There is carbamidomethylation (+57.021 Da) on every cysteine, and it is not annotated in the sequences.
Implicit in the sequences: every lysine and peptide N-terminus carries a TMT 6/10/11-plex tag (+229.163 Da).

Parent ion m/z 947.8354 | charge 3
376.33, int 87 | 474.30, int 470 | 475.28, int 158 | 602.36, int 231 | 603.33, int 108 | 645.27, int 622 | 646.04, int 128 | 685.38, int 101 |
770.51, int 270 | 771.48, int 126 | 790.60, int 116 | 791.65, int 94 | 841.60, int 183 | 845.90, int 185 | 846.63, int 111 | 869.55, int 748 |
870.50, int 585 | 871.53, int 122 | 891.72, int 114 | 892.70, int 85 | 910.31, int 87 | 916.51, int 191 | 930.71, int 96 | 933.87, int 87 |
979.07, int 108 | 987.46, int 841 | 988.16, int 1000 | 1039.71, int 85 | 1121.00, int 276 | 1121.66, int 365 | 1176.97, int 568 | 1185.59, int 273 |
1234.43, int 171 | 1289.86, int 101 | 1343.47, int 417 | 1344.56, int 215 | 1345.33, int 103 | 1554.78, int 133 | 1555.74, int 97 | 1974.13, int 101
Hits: {"EDQPAVPGETQGDSYFTGKK": "99%"}
Mods: only the fixed ones; Molecular formula: C117[13C]12H200N27[15N]3O41; Precursor mass error: +1.5 ppm; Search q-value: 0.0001; Observed mass: 2840.484 Da; Stretches of unproven order: E1-D2, P4-A5, P7-G8, T10-D13, S14-F16, G18-K19
Explained peaks: {"y_1": 376.33, "y_3": 790.60, "y_4": 891.72, "y_7++": 645.27, "y_11++": 845.90, "y_12++": 910.31, "y_14++": 987.46, "y_17++": 1121.00, "b_2": 474.30, "b_3": 602.36, "b_5": 770.51, "b_6": 869.55, "a_6": 841.60, "b_2 isotope": 475.28, "b_3 isotope": 603.33, "b_5 isotope": 771.48}

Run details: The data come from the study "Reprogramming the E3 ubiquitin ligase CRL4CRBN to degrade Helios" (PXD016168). The material is from Homo sapiens. The sample: run type: fraction series; strain: Jurkat; material: cells; health: T-cell acute lymphoblastic leukemia cell line; time: 4 hours; tmt channels: vehicle (DMSO) x3, ALV1 1 µM, ALV2 1 µM; fraction: 19. Digestion protease: trypsin. Mass spectrometer Orbitrap Fusion Lumos, fragmentation CID. Fragment tolerance: 0.5 m/z.